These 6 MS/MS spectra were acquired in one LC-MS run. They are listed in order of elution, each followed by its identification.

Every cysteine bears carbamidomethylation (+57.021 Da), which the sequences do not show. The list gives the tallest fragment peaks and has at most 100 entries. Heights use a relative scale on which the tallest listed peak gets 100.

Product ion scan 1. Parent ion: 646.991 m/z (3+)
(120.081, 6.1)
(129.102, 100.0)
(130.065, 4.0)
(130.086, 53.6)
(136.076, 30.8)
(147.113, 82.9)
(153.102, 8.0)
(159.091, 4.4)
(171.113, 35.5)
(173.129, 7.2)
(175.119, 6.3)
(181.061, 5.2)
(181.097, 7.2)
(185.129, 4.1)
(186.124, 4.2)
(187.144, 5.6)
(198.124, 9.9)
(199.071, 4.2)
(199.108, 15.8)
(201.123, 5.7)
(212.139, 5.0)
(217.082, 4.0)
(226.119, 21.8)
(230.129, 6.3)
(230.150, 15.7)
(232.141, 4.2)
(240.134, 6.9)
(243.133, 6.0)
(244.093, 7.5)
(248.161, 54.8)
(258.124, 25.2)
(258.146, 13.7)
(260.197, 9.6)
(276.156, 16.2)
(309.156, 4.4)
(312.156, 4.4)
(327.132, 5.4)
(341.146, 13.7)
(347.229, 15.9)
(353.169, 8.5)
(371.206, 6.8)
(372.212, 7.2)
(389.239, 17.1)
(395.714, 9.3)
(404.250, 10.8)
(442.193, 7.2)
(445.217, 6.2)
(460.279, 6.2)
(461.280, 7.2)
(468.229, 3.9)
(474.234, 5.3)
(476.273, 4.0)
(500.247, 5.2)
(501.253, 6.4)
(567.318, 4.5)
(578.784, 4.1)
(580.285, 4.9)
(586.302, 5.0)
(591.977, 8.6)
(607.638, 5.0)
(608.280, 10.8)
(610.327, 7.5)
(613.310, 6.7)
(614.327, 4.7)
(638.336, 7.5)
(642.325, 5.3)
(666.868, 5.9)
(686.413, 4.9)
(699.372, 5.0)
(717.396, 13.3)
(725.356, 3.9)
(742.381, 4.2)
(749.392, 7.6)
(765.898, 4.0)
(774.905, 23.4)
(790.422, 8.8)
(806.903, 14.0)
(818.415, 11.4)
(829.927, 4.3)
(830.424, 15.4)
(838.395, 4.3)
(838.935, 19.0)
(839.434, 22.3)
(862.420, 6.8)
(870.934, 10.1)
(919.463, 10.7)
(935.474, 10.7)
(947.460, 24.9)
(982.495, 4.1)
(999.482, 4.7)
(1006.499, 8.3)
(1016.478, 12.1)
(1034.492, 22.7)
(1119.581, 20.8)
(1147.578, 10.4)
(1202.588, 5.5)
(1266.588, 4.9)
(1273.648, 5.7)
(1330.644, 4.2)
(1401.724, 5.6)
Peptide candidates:
1. TPQDTIQRPTSM[Oxidation]YGVTK, 99%
Source protein: NAD-dependent epimerase/dehydratase domain-containing protein (TDE_2401, Q73JL7)
Ions assigned: {"y1-H2O": 129.102, "y1-NH3": 130.086, "Imm-Y": 136.076, "y1": 147.113, "a2": 171.113, "b2-H2O": 181.097, "b2": 199.108, "y2-H2O": 230.150, "int. GVT-H2O": 240.134, "y2": 248.161, "int. GVT": 258.146, "b3-H2O": 309.156, "int. PQD": 341.146, "y3": 347.229, "y4": 404.250, "b4": 442.193, "y9^2": 500.247, "y5": 567.318, "y11-CH4SO^2": 610.327, "b11^2": 613.310, "y11^2": 642.325, "y13-CH4SO^2": 717.396, "y13^2": 749.392, "y14-CH4SO^2": 774.905, "y14^2": 806.903, "y15-CH4SO^2": 838.935, "y15-CH4SO^2 isotope": 839.434, "y15-NH3^2": 862.420, "y15^2": 870.934, "y16^2": 919.463, "y9": 999.482}

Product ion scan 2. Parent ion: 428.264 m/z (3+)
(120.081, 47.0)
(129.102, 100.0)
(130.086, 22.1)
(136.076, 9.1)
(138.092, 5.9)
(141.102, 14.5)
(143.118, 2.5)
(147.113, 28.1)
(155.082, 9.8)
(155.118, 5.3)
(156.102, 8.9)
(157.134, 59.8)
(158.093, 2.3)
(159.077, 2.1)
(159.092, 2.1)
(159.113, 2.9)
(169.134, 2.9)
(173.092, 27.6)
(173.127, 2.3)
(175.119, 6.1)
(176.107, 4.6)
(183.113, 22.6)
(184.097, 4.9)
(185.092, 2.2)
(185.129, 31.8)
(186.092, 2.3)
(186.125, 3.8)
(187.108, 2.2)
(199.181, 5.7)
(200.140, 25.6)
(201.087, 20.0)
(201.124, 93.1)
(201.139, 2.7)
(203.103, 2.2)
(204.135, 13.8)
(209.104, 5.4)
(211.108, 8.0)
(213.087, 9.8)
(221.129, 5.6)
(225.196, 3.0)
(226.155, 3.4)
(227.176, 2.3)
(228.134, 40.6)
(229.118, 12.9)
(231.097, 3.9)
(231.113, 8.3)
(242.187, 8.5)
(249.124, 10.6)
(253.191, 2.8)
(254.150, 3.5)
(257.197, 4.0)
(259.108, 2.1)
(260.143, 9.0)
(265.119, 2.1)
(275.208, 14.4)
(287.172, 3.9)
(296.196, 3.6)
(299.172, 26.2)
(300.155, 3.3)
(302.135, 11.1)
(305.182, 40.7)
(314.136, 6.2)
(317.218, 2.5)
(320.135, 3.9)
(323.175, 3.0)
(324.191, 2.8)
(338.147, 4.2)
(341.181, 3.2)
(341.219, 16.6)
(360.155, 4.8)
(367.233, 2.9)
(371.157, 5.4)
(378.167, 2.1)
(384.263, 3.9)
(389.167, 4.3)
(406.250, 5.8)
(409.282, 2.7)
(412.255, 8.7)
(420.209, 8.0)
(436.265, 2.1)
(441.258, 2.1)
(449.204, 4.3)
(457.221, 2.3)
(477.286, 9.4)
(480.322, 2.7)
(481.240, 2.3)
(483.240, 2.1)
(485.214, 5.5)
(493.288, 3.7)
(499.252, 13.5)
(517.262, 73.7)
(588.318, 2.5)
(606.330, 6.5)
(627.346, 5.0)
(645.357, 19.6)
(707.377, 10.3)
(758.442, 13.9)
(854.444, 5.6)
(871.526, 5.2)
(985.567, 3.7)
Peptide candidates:
1. IALNLLKPDTGK, 99%
Source protein: ABC transporter, ATP-binding/permease protein (TDE_0373, Q73QS0)
Ions assigned: {"y1-H2O": 129.102, "y1-NH3": 130.086, "y1": 147.113, "a2": 157.134, "b2": 185.129, "y2-H2O": 186.125, "y2-NH3": 187.108, "y2": 204.135, "y3-H2O": 287.172, "int. ALN": 299.172, "y3": 305.182, "int. PDT": 314.136, "int. KPD": 341.181, "int. LNL": 341.219, "int. PDTG": 371.157, "a4": 384.263, "b4": 412.255, "y4": 420.209, "y8^2": 436.265, "y9^2": 493.288, "y5-H2O": 499.252, "y5": 517.262, "y6-H2O": 627.346, "y6": 645.357, "y7": 758.442, "y8": 871.526, "y9": 985.567}

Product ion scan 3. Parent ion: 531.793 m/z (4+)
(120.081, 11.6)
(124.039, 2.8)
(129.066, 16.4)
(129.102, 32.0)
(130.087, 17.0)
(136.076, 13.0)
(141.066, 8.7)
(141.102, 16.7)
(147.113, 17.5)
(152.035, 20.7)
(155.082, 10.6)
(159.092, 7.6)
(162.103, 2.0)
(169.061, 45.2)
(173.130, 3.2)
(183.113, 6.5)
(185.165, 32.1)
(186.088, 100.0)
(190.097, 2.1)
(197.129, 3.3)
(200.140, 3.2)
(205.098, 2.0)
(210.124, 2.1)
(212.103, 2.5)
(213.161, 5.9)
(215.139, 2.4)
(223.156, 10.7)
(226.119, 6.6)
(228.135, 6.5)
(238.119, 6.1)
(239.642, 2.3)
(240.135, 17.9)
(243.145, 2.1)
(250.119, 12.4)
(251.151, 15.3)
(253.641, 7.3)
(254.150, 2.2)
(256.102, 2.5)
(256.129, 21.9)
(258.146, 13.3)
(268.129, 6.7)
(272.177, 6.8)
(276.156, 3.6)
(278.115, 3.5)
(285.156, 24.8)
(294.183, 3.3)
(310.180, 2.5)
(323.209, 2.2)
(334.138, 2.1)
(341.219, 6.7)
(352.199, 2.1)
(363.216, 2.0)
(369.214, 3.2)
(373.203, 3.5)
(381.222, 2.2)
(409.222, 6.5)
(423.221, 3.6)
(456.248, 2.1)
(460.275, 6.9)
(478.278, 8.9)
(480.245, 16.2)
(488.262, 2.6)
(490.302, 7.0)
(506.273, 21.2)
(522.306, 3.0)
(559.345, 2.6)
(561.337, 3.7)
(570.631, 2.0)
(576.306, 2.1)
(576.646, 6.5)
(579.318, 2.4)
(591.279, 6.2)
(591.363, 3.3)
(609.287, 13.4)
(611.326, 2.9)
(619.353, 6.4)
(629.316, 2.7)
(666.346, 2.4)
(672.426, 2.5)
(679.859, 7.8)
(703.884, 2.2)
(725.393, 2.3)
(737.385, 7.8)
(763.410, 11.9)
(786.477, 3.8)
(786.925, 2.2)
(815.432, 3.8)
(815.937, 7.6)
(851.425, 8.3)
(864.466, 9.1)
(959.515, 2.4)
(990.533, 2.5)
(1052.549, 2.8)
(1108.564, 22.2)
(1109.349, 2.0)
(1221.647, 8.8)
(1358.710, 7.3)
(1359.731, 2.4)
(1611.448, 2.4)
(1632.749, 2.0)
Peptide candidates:
1. GQVIPGTLHLGSLNKEGFEK, 99%
Source protein: Thioredoxin domain-containing protein (TDE_2372, Q73K50)
Ions assigned: {"Imm-F": 120.081, "y1-H2O": 129.102, "y1-NH3": 130.087, "y1": 147.113, "int. PG": 155.082, "b2-NH3": 169.061, "int. VI-CO": 185.165, "b2": 186.088, "int. TL-H2O": 197.129, "int. QV-CO": 200.140, "int. GF": 205.098, "int. VI": 213.161, "int. TL": 215.139, "int. LH-CO": 223.156, "int. QV": 228.135, "int. PGT-H2O": 238.119, "int. NK": 243.145, "int. LH": 251.151, "int. PGT": 256.129, "y2-H2O": 258.146, "b3-NH3": 268.129, "y2": 276.156, "b3": 285.156, "int. EGF": 334.138, "int. QVI": 341.219, "int. TLH": 352.199, "int. IPGT": 369.214, "int. GTLH": 409.222, "y3": 423.221, "y4": 480.245, "int. PGTLH": 506.273, "y16^3": 576.306, "y5-H2O": 591.279, "y5": 609.287, "y11^2": 611.326, "int. PGTLHL": 619.353, "y12^2": 679.859, "y6": 737.385, "y14^2": 786.925, "y15^2": 815.432, "y7": 851.425, "y10": 1108.564, "y11": 1221.647, "y12": 1358.710}

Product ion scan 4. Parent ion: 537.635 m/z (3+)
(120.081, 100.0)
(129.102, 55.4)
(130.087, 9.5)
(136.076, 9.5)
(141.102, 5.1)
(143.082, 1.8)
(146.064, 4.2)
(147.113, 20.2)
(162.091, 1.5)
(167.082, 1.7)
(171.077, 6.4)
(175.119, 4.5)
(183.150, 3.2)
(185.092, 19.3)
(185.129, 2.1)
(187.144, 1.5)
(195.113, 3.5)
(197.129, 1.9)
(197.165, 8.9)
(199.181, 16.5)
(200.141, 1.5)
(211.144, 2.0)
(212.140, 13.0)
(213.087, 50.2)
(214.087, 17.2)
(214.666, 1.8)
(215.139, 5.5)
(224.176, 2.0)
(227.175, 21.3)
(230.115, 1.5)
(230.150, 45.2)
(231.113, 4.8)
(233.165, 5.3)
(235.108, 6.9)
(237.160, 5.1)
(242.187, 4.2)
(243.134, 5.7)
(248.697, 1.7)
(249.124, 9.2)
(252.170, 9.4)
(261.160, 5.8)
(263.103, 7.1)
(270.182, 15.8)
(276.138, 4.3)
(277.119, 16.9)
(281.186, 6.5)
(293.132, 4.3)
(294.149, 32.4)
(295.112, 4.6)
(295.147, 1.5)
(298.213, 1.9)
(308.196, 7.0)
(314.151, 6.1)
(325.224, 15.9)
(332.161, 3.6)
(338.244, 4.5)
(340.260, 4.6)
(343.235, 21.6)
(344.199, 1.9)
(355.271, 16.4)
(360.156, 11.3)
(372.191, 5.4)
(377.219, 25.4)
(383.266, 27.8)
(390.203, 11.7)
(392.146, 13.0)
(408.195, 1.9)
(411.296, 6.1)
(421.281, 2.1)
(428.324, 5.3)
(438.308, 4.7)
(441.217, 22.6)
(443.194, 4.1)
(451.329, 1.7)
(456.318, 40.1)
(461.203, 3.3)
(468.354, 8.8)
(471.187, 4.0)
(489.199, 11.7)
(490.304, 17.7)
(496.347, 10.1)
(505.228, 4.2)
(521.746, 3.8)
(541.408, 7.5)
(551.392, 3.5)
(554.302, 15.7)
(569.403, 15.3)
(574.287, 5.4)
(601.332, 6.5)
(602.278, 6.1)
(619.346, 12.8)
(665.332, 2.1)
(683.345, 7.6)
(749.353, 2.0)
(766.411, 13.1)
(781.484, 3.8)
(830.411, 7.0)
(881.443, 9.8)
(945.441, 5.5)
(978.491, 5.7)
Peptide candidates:
1. TKLLIPDFELFM[Oxidation]K, 99%
Source protein: LysM domain protein (TDE_0018, Q73RR7)
Ions assigned: {"Imm-F": 120.081, "y1-H2O": 129.102, "y1-NH3": 130.087, "y1": 147.113, "b2-H2O": 212.140, "b2": 230.150, "y2-H2O": 276.138, "y2-NH3": 277.119, "y2": 294.149, "b3-H2O": 325.224, "int. LLI": 340.260, "b3": 343.235, "int. KLL": 355.271, "int. PDF": 360.156, "int. FEL-H2O": 372.191, "y3-CH4SO": 377.219, "int. FEL": 390.203, "int. DFE": 392.146, "int. LFM[Oxidation]": 408.195, "a4": 428.324, "b4-H2O": 438.308, "y3": 441.217, "b4": 456.318, "int. KLLI": 468.354, "int. PDFE": 489.199, "y4-CH4SO": 490.304, "int. DFEL": 505.228, "y8^2": 521.746, "a5": 541.408, "b5-H2O": 551.392, "y4": 554.302, "b5": 569.403, "y5-CH4SO": 619.346, "y5-H2O": 665.332, "y5": 683.345, "int. PDFELF": 749.353, "y6-CH4SO": 766.411, "b7": 781.484, "y6": 830.411, "y7-CH4SO": 881.443, "y7": 945.441, "y8-CH4SO": 978.491}

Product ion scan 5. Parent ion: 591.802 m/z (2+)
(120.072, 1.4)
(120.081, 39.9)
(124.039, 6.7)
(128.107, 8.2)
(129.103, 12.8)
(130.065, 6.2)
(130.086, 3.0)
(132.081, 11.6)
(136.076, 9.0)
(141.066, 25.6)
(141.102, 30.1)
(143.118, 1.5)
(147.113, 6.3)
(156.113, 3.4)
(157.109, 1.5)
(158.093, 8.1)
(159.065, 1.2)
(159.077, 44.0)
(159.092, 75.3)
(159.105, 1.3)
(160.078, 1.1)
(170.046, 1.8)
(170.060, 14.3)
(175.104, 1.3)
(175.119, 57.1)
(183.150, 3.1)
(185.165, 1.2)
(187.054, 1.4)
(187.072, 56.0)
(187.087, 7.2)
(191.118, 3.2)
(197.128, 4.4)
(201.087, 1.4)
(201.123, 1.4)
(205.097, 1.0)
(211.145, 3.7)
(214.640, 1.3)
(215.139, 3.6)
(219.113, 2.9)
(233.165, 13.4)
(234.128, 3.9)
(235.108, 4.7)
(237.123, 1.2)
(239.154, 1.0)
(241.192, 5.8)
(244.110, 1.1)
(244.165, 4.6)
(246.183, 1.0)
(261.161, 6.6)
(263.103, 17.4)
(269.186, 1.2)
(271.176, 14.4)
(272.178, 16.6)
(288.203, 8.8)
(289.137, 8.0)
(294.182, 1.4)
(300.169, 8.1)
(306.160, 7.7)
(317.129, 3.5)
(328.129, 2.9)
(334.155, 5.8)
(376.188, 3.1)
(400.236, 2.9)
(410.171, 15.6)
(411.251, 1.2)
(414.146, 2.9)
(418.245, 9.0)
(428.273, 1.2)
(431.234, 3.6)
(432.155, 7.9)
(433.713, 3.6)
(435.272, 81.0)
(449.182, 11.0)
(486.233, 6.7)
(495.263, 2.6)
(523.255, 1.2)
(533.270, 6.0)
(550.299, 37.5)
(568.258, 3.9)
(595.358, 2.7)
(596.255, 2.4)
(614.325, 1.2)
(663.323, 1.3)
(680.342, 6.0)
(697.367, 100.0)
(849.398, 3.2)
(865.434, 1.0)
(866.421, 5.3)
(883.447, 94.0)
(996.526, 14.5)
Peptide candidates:
1. GEIWFDFIR, 99%
Source protein: Trypsin domain/PDZ domain protein (TDE_2300, Q73KB9)
Ions assigned: {"Imm-F": 120.081, "y1-H2O": 157.109, "y1-NH3": 158.093, "a2": 159.077, "Imm-W": 159.092, "y1": 175.119, "b2": 187.072, "int. FI-CO": 233.165, "int. FD-CO": 235.108, "int. FI": 261.161, "int. FD": 263.103, "y2-NH3": 271.176, "int. IW-CO": 272.178, "y2": 288.203, "int. IW": 300.169, "int. WF-CO": 306.160, "int. WF": 334.155, "int. DFI": 376.188, "int. FDF": 410.171, "y3-NH3": 418.245, "y6-NH3^2": 433.713, "y3": 435.272, "int. WFD": 449.182, "b4": 486.233, "int. FDFI": 523.255, "y4-NH3": 533.270, "y4": 550.299, "y5-NH3": 680.342, "y5": 697.367, "y6-H2O": 865.434, "y6-NH3": 866.421, "y6": 883.447, "y7": 996.526}

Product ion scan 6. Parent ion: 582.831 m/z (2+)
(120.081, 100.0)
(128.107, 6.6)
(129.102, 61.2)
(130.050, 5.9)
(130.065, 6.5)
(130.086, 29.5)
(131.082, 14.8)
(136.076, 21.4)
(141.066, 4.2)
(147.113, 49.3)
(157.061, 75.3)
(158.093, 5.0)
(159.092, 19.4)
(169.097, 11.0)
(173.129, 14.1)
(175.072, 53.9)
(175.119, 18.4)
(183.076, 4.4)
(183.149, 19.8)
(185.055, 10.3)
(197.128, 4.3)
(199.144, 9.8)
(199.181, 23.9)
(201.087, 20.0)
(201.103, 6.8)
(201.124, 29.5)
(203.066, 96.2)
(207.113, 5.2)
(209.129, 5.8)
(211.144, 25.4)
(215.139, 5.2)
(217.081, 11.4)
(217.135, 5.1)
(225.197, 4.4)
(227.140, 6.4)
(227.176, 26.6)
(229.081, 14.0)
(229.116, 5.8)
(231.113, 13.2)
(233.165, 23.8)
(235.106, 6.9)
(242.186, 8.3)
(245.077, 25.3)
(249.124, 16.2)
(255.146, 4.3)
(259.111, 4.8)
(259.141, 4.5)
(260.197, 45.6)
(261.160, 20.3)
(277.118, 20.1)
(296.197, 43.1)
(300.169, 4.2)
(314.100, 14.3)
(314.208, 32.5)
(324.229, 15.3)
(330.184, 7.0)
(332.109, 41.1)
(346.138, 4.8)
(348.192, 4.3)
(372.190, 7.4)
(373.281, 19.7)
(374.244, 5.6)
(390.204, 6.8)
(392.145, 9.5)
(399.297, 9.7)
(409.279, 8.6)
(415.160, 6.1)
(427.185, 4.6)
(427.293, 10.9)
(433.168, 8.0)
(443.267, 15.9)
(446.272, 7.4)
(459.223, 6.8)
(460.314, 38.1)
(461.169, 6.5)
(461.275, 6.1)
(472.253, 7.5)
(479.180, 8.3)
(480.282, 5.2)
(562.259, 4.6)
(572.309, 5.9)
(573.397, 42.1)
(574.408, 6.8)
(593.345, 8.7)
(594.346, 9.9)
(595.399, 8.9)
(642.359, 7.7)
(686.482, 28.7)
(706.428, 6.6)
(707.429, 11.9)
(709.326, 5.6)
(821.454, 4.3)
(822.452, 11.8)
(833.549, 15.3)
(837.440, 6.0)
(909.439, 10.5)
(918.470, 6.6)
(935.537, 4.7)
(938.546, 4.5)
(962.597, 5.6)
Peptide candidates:
1. SDEFILSLLK, 99%
Source protein: ABC transporter, ATP-binding protein (TDE_0952, Q73P47)
Ions assigned: {"Imm-F": 120.081, "y1-H2O": 129.102, "y1-NH3": 130.086, "y1": 147.113, "a2": 175.072, "b2-H2O": 185.055, "b2": 203.066, "y2-H2O": 242.186, "y2": 260.197, "int. ILS-H2O": 296.197, "b3-H2O": 314.100, "int. ILS": 314.208, "b3": 332.109, "int. EFI-H2O": 372.190, "y3": 373.281, "int. FIL": 374.244, "int. EFI": 390.204, "int. DEF": 392.145, "int. ILSL": 427.293, "y4": 460.314, "b4-H2O": 461.169, "int. FILS": 461.275, "b4": 479.180, "y5": 573.397, "y6": 686.482, "y7": 833.549, "y8": 962.597}

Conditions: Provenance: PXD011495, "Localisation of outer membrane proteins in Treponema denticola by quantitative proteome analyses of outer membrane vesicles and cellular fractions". The biological source of the sample is Treponema denticola ATCC 35405. The digesting enzyme was trypsin. The instrument was Q Exactive, and the fragmentation method was HCD.